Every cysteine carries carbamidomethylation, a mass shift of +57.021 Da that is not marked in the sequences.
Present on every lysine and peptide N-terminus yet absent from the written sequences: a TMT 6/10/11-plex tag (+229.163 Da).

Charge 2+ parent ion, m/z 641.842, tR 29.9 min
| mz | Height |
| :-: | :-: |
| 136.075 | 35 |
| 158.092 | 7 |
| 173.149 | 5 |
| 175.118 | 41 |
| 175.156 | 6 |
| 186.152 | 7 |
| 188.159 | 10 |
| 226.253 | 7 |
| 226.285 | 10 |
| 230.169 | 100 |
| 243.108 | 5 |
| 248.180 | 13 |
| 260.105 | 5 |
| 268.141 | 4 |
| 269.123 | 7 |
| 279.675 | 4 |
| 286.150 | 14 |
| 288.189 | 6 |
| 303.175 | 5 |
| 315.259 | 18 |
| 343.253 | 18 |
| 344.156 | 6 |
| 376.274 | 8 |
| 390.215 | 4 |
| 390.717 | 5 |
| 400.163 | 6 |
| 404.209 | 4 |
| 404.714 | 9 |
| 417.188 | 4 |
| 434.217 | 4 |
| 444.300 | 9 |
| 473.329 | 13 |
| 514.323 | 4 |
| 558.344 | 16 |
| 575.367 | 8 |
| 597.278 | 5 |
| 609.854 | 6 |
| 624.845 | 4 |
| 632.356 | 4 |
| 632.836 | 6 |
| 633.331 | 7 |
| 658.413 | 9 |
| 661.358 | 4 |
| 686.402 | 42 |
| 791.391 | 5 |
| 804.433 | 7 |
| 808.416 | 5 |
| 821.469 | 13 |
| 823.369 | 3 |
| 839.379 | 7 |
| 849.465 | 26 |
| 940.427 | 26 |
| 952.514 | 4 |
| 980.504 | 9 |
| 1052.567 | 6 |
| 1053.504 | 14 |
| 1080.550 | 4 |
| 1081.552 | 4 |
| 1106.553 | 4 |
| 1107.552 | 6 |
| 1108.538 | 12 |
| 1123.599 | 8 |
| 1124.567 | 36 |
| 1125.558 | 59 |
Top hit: LTNQYMQR, 99%
Mods: only the fixed ones | Elemental formula: C52[13C]4H92N15[15N]O16S | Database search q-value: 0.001 | Precursor neutral mass: 1281.669 Da | Termini: one end was not made by the enzyme
Fragment ions: Imm-Y at 136.075; y1-NH3 at 158.092; y1 at 175.118; cleaved tag at 230.169; y2-NH3 at 286.150; y2 at 303.175; a1 at 315.259; b1 at 343.253; internal TNQ at 344.156; y3-NH3 at 417.188; y3 at 434.217; b2 at 444.300; b3 at 558.344; y4 at 597.278; precursor-H2O++ at 632.836; precursor-NH3++ at 633.331; b4 at 686.402; a5 at 821.469; y6 at 839.379; b5 at 849.465; y7 at 940.427; a6 at 952.514; b6 at 980.504

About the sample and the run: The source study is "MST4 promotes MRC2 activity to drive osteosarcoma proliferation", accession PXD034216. This one is from Homo sapiens. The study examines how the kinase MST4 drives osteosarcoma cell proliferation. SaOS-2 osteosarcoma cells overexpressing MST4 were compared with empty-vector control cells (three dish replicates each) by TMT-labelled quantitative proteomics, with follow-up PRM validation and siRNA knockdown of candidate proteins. Sample details: strain: SaOS-2; material: osteosarcoma cells; tmt mix: MST4 overexpression and empty vector control, three replicates each. Proteins were digested with trypsin. The spectra come from Orbitrap Fusion, and fragmentation was by HCD.